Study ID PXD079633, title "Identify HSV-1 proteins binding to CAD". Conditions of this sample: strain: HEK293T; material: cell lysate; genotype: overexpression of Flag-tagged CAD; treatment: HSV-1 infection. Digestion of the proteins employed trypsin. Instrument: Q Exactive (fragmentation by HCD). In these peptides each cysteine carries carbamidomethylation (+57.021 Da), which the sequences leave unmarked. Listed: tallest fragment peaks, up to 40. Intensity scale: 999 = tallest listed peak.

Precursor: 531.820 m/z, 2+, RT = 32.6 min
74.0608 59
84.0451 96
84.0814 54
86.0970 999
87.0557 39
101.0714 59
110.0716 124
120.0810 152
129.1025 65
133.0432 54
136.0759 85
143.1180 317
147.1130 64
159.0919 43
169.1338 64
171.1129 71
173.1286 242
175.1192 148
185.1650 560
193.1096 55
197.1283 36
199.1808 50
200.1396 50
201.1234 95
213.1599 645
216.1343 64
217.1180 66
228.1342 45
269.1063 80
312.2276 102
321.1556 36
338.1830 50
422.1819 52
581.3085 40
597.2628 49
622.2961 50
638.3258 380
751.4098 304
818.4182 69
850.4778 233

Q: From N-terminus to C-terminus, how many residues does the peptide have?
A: Peptide length = 10 residues.

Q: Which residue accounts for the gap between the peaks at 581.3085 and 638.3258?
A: The residue mass of glycine (G) is 57.0215, which matches the gap of 57.0173.

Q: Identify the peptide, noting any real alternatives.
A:
1) VLVLGSGVYR: confident, 99%

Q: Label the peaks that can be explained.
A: 86.0970 is imm. L/I; 136.0759 is imm. Y; 143.1180 is int LG-28; 171.1129 is int LG; 175.1192 is y1; 185.1650 is a2; 213.1599 is b2; 312.2276 is b3; 321.1556 is y2-17; 338.1830 is y2; 581.3085 is y5; 638.3258 is y6; 751.4098 is y7; 850.4778 is y8

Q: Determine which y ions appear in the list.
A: y1, y2, y5, y6, y7 and y8.

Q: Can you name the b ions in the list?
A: b2 and b3.

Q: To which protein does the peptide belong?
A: Multifunctional protein CAD (CAD, P27708), residues 935 to 944.